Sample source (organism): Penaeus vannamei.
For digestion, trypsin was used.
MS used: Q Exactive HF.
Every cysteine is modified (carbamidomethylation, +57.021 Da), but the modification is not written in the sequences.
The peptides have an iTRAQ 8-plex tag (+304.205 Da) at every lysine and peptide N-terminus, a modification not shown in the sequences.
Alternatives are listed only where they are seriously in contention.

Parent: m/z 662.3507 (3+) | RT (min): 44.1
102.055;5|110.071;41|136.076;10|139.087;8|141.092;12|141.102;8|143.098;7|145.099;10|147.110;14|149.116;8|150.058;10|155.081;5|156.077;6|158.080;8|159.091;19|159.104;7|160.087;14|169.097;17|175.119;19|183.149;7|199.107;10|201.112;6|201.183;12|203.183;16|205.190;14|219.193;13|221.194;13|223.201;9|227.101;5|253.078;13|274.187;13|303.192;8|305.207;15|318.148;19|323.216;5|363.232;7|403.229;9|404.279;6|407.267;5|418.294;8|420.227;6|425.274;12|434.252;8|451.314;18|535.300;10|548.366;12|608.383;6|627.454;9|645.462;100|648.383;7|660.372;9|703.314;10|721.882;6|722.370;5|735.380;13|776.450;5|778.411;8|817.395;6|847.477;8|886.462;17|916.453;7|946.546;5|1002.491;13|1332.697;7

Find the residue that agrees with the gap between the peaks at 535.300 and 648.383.
The observed gap, 113.083, agrees with the residue mass of leucine or isoleucine (L/I), 113.084.

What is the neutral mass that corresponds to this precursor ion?
Applying (m/z − 1.00728) × 3 yields 1984.030 Da.

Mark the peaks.
150.058 y1, 318.148 y3, 434.252 b1, 535.300 b2, 648.383 b3, 776.450 b4, 847.477 b5, 946.546 b6, 1332.697 b9, 735.380 b10^2, 102.055 imm E, 110.071 imm H

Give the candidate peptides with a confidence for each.
ETIQAVEQEHVVPAM
Estimated probability: 0.99

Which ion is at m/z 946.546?
You are looking at b6 at m/z 946.546, which corresponds to the first 6 residues (ETIQAV), charge 1+.

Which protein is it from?
aconitate hydratase (C7M84_008643, A0A3R7P1M2), residues 756 to 770.

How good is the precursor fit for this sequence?
Calculated m/z 662.3487 implies an error of +3.0 ppm.